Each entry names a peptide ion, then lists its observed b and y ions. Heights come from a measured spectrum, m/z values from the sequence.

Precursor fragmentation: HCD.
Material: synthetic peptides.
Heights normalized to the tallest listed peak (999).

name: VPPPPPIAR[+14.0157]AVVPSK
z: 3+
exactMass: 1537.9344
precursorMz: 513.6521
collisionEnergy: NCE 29
peakList:
  1245.768: 10  # y_12
  1148.715: 90  # y_11
  1051.662: 30  # y_10
  720.440: 30  # y_14²⁺
  671.914: 999  # y_13²⁺
  623.388: 470  # y_12²⁺
  574.861: 310  # y_11²⁺
  555.345: 30  # b_11²⁺
  526.335: 40  # y_10²⁺
  331.198: 80  # y_3
  294.181: 10  # b_3
  197.128: 170  # b_2
  147.113: 20  # y_1

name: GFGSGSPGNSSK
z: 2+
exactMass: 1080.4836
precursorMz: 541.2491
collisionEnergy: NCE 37
peakList:
  877.401: 480  # y_10
  820.380: 160  # y_9
  733.348: 250  # y_8
  676.326: 140  # y_7
  589.294: 999  # y_6
  492.241: 110  # y_5
  435.220: 70  # y_4
  349.151: 20  # b_4
  321.177: 110  # y_3
  295.151: 80  # y_6²⁺
  262.119: 120  # b_3
  234.145: 60  # y_2
  205.097: 350  # b_2
  147.113: 30  # y_1

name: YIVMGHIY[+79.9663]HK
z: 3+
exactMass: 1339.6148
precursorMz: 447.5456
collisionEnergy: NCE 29
peakList:
  965.406: 130  # y_7
  834.366: 350  # y_6
  777.344: 80  # y_5
  640.285: 190  # y_4
  589.283: 200  # y_9²⁺
  532.741: 999  # y_8²⁺
  527.201: 210  # y_3
  483.207: 549  # y_7²⁺
  417.687: 390  # y_6²⁺
  389.176: 140  # y_5²⁺
  284.172: 60  # y_2
  277.155: 160  # b_2
  147.113: 210  # y_1

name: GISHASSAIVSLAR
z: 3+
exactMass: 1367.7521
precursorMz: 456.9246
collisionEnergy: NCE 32
peakList:
  824.426: 210  # b_9
  711.342: 410  # b_8
  658.425: 70  # y_6
  640.305: 70  # b_7
  553.273: 60  # b_6
  545.341: 709  # y_5
  466.241: 80  # b_5
  446.272: 999  # y_4
  395.204: 30  # b_4
  359.240: 170  # y_3
  356.175: 10  # b_8²⁺
  273.174: 30  # y_5²⁺
  246.156: 110  # y_2
  175.119: 120  # y_1

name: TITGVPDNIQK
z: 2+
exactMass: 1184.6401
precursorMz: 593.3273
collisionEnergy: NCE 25
peakList:
  971.516: 789  # y_9
  870.468: 190  # y_8
  813.446: 50  # y_7
  714.378: 999  # y_6
  502.298: 30  # y_4
  486.261: 70  # y_9²⁺
  472.277: 100  # b_5
  407.227: 10  # y_7²⁺
  373.208: 90  # b_4
  357.693: 40  # y_6²⁺
  316.187: 80  # b_3
  275.171: 20  # y_2
  215.139: 340  # b_2
  147.113: 20  # y_1